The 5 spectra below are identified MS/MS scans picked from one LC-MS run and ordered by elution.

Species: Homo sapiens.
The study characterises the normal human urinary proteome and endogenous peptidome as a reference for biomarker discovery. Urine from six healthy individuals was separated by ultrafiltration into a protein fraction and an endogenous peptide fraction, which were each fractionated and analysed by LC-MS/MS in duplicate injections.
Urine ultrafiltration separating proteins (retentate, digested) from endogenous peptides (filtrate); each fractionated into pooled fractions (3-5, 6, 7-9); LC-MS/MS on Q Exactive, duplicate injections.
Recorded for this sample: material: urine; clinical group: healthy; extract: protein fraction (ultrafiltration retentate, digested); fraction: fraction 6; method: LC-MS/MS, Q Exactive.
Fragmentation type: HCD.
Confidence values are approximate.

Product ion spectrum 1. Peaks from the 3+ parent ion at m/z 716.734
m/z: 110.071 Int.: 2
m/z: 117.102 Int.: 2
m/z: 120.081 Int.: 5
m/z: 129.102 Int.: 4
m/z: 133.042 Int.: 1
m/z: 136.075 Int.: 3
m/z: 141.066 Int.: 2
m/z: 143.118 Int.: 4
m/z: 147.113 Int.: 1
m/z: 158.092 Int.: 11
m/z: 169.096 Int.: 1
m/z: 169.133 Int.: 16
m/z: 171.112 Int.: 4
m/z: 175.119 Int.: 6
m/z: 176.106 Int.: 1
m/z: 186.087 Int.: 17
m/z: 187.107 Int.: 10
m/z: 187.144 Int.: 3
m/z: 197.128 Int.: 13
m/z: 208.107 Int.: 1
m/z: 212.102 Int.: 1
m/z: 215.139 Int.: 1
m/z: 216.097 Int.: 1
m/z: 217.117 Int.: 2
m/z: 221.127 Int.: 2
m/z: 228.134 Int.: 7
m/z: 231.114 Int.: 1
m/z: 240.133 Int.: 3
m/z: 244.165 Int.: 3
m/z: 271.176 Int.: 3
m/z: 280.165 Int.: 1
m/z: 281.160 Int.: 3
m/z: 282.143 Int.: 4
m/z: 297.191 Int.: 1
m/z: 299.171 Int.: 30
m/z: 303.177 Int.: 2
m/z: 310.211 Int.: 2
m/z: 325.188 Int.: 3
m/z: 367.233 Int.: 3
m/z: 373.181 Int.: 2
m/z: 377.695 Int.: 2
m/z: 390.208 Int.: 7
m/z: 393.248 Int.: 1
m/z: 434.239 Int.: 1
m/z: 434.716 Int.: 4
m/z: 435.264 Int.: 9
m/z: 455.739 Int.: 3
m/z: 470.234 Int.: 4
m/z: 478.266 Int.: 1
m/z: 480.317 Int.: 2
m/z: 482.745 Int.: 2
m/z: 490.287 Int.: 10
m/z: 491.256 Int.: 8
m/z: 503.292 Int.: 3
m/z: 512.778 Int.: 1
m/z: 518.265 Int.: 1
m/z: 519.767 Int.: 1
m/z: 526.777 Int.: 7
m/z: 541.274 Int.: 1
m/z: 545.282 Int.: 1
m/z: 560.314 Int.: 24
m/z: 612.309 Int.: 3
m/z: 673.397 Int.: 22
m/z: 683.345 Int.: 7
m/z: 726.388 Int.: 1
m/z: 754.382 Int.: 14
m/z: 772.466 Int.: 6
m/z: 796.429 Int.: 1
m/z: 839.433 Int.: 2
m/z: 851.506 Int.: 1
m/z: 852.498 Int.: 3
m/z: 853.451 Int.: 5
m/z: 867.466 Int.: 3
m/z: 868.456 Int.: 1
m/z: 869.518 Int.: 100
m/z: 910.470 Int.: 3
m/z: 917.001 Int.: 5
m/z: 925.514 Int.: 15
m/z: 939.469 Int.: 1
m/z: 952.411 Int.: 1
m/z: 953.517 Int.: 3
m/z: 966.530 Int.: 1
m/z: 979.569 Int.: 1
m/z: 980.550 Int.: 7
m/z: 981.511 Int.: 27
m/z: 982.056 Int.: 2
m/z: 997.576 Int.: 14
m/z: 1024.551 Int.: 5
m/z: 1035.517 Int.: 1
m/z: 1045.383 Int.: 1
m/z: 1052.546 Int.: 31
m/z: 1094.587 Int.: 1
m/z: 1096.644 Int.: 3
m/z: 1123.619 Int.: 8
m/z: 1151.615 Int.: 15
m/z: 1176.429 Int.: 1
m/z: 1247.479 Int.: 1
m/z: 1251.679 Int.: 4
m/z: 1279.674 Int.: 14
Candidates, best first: {"NALPARSEAAAVQPVIGISQR": "99%"}
Protein: Phosphoinositide-3-kinase-interacting protein 1 (PIK3IP1, Q96FE7) | Position in protein: 135-155 | Taxon: Homo sapiens | Observed mass: 2147.180 Da
Peak annotations: 175.119 y1, 303.177 y2, 390.208 y3, 503.292 y4, 560.314 y5, 673.397 y6, 772.466 y7, 869.518 y8, 435.264 y8++, 997.576 y9, 1096.644 y10, 925.514 y18++, 982.056 y19++, 186.087 b2, 299.171 b3, 839.433 b8, 910.470 b9, 455.739 b9++, 981.511 b10, 491.256 b10++, 1052.546 b11, 526.777 b11++, 1151.615 b12, 1279.674 b13, 373.181 y3-NH3, 851.506 y8-H2O, 852.498 y8-NH3, 979.569 y9-H2O, 980.550 y9-NH3, 490.287 y9-H2O++, 917.001 y18-NH3++, 281.160 b3-H2O, 282.143 b3-NH3, 482.745 b10-NH3++, 1035.517 b11-NH3, 518.265 b11-NH3++, 158.092 a2, 271.176 a3, 953.517 a10, 1024.551 a11, 1123.619 a12, 1251.679 a13, 143.118 int AV-CO, 169.096 int PA, 169.133 int PV-CO, 171.112 int AV, 197.128 int PV, 216.097 int SQ, 228.134 int VQ, 310.211 int PVI, 325.188 int VQP, 367.233 int PVIG, 480.317 int PVIGI, 541.274 int PARSE, 612.309 int PARSEA

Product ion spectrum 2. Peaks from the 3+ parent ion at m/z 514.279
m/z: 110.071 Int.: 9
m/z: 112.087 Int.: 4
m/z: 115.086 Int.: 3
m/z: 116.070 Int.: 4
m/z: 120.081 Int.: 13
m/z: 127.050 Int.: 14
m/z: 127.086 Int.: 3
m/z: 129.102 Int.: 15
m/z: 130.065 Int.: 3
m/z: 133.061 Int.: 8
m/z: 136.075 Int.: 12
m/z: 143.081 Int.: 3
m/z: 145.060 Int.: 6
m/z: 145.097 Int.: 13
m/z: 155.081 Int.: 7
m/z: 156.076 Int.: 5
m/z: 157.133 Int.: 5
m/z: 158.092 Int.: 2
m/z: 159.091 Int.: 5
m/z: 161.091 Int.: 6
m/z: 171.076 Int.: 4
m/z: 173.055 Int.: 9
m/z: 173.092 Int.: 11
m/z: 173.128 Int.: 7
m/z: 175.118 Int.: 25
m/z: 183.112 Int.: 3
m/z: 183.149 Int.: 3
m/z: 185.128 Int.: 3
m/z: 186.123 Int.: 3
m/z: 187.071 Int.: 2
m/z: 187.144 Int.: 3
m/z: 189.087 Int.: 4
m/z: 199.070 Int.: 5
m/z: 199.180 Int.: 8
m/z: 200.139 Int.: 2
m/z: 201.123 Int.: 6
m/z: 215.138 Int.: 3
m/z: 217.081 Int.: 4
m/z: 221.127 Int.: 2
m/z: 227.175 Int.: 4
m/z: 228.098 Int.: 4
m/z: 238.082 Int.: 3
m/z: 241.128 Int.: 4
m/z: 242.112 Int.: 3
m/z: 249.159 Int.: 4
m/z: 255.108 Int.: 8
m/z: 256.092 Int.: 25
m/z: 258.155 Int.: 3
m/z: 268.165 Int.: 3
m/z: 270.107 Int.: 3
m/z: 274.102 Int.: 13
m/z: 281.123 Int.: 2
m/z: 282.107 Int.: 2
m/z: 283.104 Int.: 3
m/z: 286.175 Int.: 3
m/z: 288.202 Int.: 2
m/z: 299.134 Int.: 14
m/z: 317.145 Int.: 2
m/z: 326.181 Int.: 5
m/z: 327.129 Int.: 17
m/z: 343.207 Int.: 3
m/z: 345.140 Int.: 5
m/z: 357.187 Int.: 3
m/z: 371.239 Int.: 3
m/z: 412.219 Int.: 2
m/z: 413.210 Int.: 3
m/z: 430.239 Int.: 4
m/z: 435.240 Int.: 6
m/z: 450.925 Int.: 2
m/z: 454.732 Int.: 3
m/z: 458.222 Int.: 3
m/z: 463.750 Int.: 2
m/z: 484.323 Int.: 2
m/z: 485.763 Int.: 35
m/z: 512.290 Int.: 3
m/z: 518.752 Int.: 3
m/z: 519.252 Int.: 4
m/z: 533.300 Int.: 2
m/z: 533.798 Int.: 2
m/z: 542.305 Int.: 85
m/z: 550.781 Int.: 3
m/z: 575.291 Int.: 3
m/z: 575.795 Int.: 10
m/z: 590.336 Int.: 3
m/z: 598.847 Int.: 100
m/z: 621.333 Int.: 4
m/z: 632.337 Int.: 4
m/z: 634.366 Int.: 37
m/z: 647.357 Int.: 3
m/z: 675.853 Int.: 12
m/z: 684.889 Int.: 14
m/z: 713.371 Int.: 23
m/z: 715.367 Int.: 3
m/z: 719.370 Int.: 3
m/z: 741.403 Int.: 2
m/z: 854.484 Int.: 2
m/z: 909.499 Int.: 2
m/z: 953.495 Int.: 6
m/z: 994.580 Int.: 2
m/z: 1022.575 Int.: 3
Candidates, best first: {"GDTALITRPWSPAR": "99%"}
Protein: Putative hydrolase DDAH2 (DDAH2, O95865) | Position in protein: 83-96 | Taxon: Homo sapiens | Observed mass: 1539.815 Da
Peak annotations: 175.118 y1, 343.207 y3, 430.239 y4, 713.371 y6, 357.187 y6++, 435.240 y7++, 485.763 y8++, 542.305 y9++, 598.847 y10++, 634.366 y11++, 684.889 y12++, 173.055 b2, 274.102 b3, 345.140 b4, 458.222 b5, 158.092 y1-NH3, 326.181 y3-NH3, 413.210 y4-NH3, 953.495 y8-NH3, 533.300 y9-H2O++, 590.336 y10-NH3++, 256.092 b3-H2O, 327.129 b4-H2O, 145.060 a2, 317.145 a4, 145.097 int TA-CO, 155.081 int TA-H2O, 157.133 int AL-CO, 173.092 int TA, 185.128 int AL, 187.144 int IT-CO, 189.087 int DT-CO, 199.070 int DT-H2O, 199.180 int LI-CO, 215.138 int IT, 217.081 int DT, 227.175 int LI, 258.155 int TR, 268.165 int TAL-H2O, 286.175 int TAL, 371.239 int ITR, 484.323 int LITR, 112.087 immonium R-NH3, 159.091 immonium W, 533.798 y9-H2O++ M+1

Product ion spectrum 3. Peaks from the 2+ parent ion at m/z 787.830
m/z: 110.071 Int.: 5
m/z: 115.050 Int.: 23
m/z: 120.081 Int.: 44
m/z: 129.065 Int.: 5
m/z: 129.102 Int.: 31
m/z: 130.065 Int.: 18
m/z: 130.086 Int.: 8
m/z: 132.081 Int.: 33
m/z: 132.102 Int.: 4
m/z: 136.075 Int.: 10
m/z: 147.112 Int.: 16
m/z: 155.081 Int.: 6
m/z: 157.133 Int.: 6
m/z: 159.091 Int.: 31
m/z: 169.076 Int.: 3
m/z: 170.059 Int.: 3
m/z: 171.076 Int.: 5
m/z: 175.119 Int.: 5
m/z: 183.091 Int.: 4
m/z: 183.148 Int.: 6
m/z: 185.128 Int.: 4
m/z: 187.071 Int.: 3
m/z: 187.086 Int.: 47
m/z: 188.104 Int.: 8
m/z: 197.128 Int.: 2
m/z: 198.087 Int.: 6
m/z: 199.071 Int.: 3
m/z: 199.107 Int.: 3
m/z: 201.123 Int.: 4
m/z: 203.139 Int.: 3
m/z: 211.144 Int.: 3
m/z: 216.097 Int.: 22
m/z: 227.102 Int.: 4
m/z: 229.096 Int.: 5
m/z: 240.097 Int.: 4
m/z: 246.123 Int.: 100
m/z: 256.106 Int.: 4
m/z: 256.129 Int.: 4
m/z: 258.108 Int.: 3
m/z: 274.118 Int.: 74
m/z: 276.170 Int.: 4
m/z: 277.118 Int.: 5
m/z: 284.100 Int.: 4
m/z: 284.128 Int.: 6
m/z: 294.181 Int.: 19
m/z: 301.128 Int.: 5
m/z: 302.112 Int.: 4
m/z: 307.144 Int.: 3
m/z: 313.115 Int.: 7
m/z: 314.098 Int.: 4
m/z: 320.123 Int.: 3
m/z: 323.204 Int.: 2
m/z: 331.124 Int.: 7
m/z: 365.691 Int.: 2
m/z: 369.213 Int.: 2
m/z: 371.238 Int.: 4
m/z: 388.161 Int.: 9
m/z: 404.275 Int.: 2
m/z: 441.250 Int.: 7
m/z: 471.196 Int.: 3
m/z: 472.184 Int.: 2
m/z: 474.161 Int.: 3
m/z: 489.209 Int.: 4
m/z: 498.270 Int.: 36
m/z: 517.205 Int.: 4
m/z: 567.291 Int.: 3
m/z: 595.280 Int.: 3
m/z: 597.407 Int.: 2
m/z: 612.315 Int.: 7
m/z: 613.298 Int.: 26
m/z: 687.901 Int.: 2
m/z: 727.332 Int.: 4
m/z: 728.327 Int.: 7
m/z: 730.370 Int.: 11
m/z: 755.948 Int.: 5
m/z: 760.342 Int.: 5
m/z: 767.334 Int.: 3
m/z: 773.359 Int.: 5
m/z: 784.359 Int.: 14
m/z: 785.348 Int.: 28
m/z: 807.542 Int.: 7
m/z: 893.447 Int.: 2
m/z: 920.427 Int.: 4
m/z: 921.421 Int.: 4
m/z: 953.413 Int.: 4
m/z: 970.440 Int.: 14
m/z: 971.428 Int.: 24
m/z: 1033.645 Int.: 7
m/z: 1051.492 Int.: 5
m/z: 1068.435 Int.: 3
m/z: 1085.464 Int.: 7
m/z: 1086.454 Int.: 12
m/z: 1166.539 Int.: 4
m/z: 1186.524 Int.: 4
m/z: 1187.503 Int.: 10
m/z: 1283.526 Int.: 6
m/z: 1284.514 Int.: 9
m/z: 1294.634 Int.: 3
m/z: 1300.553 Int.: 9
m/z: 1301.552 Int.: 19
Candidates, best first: {"SWNTDWGDN[Deamidated]GFFK": "99%"}
Protein: Cathepsin B (CTSB, P07858) | Position in protein: 299-311 | Taxon: Homo sapiens | Observed mass: 1573.645 Da
Peak annotations: 147.112 y1, 294.181 y2, 441.250 y3, 498.270 y4, 613.298 y5, 728.327 y6, 785.348 y7, 971.428 y8, 1086.454 y9, 1187.503 y10, 1301.552 y11, 274.118 b2, 388.161 b3, 489.209 b4, 129.102 y1-H2O, 130.086 y1-NH3, 276.170 y2-H2O, 767.334 y7-H2O, 953.413 y8-H2O, 1068.435 y9-H2O, 1283.526 y11-H2O, 1284.514 y11-NH3, 256.106 b2-H2O, 471.196 b4-H2O, 472.184 b4-NH3, 246.123 a2, 188.104 int NT-CO, 198.087 int NT-H2O, 216.097 int NT, 301.128 int WN, 302.112 int DW, 313.115 int NTD-H2O, 320.123 int N[Deamidated]GF, 331.124 int NTD, 474.161 int DWGD, 517.205 int WNTD, 120.081 immonium F, 159.091 immonium W

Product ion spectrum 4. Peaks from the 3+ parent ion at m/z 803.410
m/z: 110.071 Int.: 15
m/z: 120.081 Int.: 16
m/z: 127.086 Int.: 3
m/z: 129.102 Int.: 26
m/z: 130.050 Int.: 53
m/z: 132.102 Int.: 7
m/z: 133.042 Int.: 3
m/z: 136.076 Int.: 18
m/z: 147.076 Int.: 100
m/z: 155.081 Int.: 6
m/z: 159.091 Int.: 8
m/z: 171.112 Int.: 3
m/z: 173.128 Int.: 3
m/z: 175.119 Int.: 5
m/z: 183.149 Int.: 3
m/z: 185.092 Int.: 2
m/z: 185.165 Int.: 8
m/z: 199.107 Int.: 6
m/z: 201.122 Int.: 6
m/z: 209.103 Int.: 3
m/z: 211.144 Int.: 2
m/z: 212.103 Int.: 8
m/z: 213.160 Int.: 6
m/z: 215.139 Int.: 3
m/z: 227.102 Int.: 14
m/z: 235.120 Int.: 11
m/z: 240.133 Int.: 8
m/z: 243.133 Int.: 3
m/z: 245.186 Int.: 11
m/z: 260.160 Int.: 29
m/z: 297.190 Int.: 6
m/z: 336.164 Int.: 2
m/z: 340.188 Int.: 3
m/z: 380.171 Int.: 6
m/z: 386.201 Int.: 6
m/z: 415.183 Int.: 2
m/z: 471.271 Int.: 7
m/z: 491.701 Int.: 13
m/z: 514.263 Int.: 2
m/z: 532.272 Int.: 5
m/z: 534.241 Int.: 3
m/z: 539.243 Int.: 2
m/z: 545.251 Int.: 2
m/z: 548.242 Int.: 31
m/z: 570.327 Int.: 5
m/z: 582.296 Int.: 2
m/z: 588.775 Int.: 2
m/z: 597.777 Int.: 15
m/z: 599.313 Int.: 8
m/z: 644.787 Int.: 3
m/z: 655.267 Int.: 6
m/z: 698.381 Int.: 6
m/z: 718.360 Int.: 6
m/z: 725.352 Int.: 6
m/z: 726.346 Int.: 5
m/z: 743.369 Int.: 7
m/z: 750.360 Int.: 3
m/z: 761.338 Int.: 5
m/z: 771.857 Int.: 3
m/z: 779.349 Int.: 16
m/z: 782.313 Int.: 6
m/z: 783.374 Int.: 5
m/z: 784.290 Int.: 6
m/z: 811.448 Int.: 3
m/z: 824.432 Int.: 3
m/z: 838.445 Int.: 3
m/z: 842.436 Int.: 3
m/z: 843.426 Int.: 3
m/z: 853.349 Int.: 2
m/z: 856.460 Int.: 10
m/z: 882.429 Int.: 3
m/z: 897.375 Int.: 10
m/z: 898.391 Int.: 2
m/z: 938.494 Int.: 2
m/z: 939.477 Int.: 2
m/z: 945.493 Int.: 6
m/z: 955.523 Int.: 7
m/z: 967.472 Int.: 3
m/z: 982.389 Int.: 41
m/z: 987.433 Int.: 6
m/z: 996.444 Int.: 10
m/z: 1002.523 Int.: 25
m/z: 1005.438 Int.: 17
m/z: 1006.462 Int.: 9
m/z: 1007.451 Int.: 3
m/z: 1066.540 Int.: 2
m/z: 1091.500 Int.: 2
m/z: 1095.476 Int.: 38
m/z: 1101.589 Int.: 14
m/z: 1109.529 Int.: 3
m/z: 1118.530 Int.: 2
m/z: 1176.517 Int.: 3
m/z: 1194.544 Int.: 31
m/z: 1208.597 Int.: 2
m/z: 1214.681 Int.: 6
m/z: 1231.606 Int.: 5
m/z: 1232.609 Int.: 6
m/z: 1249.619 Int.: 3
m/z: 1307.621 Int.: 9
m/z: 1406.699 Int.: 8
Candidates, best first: {"TPHAEDMAELVIVGGKDIQGSLQ": "99%"}
Protein: Cadherin-13 (CDH13, P55290) | Position in protein: 100-122 | Taxon: Homo sapiens | Observed mass: 2407.208 Da
Peak annotations: 147.076 y1, 260.160 y2, 532.272 y5, 945.493 y9, 1002.523 y10, 1101.589 y11, 1214.681 y12, 199.107 b2, 336.164 b3, 782.313 b7, 853.349 b8, 982.389 b9, 491.701 b9++, 1095.476 b10, 548.242 b10++, 1194.544 b11, 597.777 b11++, 1307.621 b12, 1406.699 b13, 882.429 b17++, 130.050 y1-NH3, 243.133 y2-NH3, 386.201 y4-H2O, 514.263 y5-H2O, 539.243 b10-H2O++, 588.775 b11-H2O++, 171.112 a2, 173.128 int SL-CO, 185.165 int LV-CO, 201.122 int SL, 209.103 int HA, 213.160 int LV, 235.120 int PH, 110.071 immonium H

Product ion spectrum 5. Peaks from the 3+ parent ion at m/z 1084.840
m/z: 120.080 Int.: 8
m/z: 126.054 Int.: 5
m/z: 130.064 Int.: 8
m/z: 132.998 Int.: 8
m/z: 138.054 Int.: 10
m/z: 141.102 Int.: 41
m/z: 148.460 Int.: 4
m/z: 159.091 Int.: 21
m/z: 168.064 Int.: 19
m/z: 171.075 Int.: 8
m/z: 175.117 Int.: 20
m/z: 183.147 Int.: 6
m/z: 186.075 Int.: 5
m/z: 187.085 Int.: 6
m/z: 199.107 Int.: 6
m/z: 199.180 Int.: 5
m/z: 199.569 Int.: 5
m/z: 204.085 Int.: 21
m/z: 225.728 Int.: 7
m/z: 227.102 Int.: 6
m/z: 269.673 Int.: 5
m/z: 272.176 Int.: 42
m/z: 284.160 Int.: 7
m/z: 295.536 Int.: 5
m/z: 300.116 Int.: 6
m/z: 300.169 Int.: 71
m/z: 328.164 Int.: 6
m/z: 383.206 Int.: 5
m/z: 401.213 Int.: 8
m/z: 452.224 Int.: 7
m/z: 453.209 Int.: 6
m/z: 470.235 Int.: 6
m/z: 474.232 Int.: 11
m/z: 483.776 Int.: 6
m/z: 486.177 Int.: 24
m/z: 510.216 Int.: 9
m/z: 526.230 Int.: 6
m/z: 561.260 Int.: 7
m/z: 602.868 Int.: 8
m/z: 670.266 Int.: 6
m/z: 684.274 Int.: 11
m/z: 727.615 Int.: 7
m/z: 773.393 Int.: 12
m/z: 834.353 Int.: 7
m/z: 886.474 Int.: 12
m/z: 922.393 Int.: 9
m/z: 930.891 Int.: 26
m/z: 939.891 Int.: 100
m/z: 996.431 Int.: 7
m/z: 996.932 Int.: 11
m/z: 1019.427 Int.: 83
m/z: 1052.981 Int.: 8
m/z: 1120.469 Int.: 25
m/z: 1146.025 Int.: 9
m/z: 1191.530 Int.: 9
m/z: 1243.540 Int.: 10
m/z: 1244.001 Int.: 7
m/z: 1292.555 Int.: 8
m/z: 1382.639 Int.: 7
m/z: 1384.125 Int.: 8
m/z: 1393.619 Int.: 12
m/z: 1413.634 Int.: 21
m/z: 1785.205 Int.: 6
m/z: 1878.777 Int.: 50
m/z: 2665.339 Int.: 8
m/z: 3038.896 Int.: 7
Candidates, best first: {"LWTSPTFQWLIPDSADTTATPTHC[Carbamidomethyl]AYDR selected as M+1": "85%"}
Protein: Deoxyribonuclease-1 (DNASE1, P24855) | Position in protein: 208-235 | Taxon: Homo sapiens | Observed mass: 3251.498 Da (M+1 peak)
Peak annotations: 175.117 y1, 453.209 y3, 684.274 y5, 922.393 y7, 1019.427 y8, 510.216 y8++, 1120.469 y9, 1191.530 y10, 1292.555 y11, 1393.619 y12, 1878.777 y17, 939.891 y17++, 996.431 y18++, 1052.981 y19++, 1146.025 y20++, 1382.639 y24++, 300.169 b2, 401.213 b3, 930.891 y17-H2O++, 383.206 b3-H2O, 470.235 b4-H2O, 272.176 a2, 199.107 int PT, 300.116 int PDS, 474.232 int PTFQ, 486.177 int PDSAD, 773.393 int PTFQWL, 120.080 immonium F, 159.091 immonium W, 996.932 y18++ M+1